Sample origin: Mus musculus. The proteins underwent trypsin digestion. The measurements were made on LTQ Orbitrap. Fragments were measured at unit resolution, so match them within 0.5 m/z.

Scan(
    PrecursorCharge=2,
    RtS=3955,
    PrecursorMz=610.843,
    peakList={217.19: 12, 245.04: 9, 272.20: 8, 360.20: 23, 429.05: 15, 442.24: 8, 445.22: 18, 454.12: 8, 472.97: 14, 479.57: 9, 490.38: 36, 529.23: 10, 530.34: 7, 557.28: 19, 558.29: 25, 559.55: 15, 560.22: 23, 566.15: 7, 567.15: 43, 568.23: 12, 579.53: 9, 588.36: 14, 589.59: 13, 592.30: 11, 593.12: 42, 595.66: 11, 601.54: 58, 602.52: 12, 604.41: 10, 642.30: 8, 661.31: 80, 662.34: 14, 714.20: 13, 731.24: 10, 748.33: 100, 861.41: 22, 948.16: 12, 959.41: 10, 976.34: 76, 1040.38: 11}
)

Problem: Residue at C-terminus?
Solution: It is arginine (R).

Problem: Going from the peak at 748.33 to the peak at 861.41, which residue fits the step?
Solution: The gap is 113.08, which matches leucine or isoleucine (L/I), residue mass 113.08.

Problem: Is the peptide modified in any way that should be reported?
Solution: Yes, it is modified: a heavy SILAC label on R11.

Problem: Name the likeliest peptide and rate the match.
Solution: MIDLSGNPVLR[Label:13C(6)] (prob. 99%)

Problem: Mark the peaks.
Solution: 217.19 is a2, 245.04 is b2, 360.20 is b3, 445.22 is a4, 472.97 is b4, 490.38 is y4, 560.22 is b5, 601.54 is precursor-18^2, 604.41 is y5, 661.31 is y6, 662.34 is y6+i, 714.20 is b7-17, 731.24 is b7, 748.33 is y7, 861.41 is y8, 959.41 is y9-17, 976.34 is y9, 1040.38 is b10

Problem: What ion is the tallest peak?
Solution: m/z 748.33 is assigned as y7, that is, the last 7 residues (SGNPVLR), charge 1+.

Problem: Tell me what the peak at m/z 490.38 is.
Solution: It is y4 at m/z 490.38: the last 4 residues (PVLR), charge 1+.